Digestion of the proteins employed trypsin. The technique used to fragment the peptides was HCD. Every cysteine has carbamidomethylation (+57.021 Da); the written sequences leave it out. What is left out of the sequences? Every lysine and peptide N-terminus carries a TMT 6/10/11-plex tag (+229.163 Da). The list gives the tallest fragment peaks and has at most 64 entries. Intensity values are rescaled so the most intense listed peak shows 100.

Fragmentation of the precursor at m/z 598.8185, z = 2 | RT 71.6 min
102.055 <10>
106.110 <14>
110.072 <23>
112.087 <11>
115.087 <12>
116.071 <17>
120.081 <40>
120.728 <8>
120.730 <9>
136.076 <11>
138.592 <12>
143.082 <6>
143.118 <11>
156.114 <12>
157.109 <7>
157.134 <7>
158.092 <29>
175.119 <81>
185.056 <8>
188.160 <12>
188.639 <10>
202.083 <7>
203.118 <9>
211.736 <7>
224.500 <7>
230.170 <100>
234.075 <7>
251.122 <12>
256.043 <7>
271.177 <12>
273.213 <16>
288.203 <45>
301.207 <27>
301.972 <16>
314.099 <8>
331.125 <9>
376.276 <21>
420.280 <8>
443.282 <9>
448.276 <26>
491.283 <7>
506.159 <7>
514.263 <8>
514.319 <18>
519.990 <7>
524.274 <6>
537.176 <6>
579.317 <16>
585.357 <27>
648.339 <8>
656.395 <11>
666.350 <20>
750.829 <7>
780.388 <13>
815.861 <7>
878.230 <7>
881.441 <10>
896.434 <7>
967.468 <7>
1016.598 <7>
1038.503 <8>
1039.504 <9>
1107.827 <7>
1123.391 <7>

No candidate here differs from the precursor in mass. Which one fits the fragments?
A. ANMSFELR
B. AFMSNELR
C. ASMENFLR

Choose B, AFMSNELR.

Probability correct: 0.99
Interpreted peaks: 102.055 immonium E | 112.087 immonium R-NH3 | 120.081 immonium F | 157.109 y1-H2O | 158.092 y1-NH3 | 175.119 y1 | 230.170 cleaved tag | 271.177 y2-NH3 | 273.213 a1 | 288.203 y2 | 301.207 b1 | 331.125 internal-SNE | 420.280 a2 | 448.276 b2 | 514.263 y4-NH3 | 579.317 b3 | 648.339 b4-H2O | 666.350 b4 | 780.388 b5 | 896.434 y7